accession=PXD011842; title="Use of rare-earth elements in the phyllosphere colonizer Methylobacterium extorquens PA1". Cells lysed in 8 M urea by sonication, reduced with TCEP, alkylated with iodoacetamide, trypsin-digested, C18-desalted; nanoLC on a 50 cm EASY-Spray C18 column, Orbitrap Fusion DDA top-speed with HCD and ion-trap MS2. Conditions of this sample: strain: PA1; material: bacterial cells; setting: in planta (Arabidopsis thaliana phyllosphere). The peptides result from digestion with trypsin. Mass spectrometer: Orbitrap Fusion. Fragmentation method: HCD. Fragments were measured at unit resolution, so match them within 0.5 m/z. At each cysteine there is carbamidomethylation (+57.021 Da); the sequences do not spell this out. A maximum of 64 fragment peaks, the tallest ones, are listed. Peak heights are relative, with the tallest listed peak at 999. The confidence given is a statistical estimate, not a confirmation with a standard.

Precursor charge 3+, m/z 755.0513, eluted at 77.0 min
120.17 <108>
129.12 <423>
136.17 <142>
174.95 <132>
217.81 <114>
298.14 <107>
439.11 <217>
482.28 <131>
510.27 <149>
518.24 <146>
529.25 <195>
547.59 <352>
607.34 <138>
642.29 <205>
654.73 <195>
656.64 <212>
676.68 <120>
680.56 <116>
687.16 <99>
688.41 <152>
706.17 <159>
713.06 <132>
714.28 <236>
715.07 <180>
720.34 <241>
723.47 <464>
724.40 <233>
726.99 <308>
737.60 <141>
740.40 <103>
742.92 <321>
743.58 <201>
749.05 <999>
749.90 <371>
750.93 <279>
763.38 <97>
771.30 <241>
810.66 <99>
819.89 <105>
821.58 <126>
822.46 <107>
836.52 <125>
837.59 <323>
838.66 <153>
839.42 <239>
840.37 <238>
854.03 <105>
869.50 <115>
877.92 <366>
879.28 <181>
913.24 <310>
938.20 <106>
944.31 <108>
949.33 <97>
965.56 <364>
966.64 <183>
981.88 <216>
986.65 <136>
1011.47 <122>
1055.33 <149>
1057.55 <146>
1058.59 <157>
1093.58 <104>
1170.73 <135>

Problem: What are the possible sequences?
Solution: DADHAESLFALKELGNIYTR
Certainty: 99%
Runners-up: none close

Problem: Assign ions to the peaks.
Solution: 723.47 = y6 | 836.52 = y7 +L | 965.56 = y8 +E | 1093.58 = y9 +K | 547.59 = y9²⁺ | 713.06 = y12²⁺ +FAL | 877.92 = y15²⁺ +ESL | 981.88 = y17²⁺ +HA | 439.11 = b4 | 510.27 = b5 +A | 839.42 = b8 +ESL | 1057.55 = b10 +FA | 529.25 = b10²⁺ | 1170.73 = b11 +L | 714.28 = b13²⁺ +KE | 482.28 = a5 | 913.24 = y16²⁺ or b17²⁺ | 749.05 = precursor-H2O³⁺ | 120.17 = F immonium | 136.17 = Y immonium | 724.40 = y6 M+1 | 966.64 = y8 M+1

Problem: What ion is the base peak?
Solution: Identity of m/z 749.05: precursor-H2O³⁺ - the whole peptide after loss of water.

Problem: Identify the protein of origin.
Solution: PLP-dependent transferase (KEC54_18340, A0AAX3WCR2), residues 43 to 62 (shared; other genes: 1).

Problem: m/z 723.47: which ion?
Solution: The signal at m/z 723.47 corresponds to y6, namely the last 6 residues (GNIYTR), charge 1+.

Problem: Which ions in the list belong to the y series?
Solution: y6, y7, y8, y9, y12, y15 and y17.